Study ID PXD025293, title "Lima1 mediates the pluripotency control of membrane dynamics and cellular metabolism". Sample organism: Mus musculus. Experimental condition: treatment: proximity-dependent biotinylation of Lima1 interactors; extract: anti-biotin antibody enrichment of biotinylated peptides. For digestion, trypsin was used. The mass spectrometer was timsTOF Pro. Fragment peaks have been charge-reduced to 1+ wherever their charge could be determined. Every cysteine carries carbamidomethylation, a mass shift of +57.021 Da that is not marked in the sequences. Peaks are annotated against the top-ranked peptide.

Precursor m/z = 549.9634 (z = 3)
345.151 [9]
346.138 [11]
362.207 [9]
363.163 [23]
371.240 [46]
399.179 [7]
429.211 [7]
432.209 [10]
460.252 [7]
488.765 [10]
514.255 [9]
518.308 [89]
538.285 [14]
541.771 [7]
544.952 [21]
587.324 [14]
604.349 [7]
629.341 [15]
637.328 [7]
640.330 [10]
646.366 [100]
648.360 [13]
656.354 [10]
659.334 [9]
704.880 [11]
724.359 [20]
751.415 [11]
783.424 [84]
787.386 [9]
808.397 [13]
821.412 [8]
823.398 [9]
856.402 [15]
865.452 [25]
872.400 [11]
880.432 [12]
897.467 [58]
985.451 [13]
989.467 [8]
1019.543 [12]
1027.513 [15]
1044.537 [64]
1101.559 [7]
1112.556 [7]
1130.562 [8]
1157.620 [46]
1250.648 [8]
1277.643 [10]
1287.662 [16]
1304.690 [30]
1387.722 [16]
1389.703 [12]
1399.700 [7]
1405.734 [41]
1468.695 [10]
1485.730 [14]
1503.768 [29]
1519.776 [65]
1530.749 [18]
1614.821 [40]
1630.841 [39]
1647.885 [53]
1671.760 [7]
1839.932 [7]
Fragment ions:
m/z 371.240: y(3) +PVR
m/z 518.308: y(4) +F
m/z 646.366: y(5) +Q
m/z 783.424: y(6) +H
m/z 897.467: y(7) +N
m/z 1044.537: y(8) +F
m/z 1157.620: y(9) +L
m/z 1304.690: y(10) +F
m/z 1405.734: y(11) +T
m/z 1519.776: y(12) +N
m/z 604.349: b(5)
m/z 751.415: b(6) +F
m/z 865.452: b(7) +N
m/z 1130.562: b(9) +HQ
m/z 1277.643: b(10) +F
m/z 629.341: y(5)-NH3
m/z 880.432: y(7)-NH3
m/z 1027.513: y(8)-NH3
m/z 514.255: y(8)-NH3(2+)
m/z 1287.662: y(10)-NH3
m/z 1387.722: y(11)-H2O
m/z 587.324: b(5)-NH3
m/z 1112.556: b(9)-H2O
m/z 362.207: internal TFL
m/z 363.163: internal NTF
m/z 399.179: internal FNH
Possible sequences:
1. KNTFLFNHQFPVR [99%]
Mods: none | Formula: C78H114N22O18 | Calculated mass: 1646.8681 Da | Precursor error: +0.1 ppm | Explained intensity: 61% | Cleavages seen: 10 of 12 | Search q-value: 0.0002 | Protein match: Zinc finger protein 57 (Zfp57, Q8C6P8) | Location: 101-113 | Observed mass: 1646.868 Da | Order not shown by the fragments: P11-R13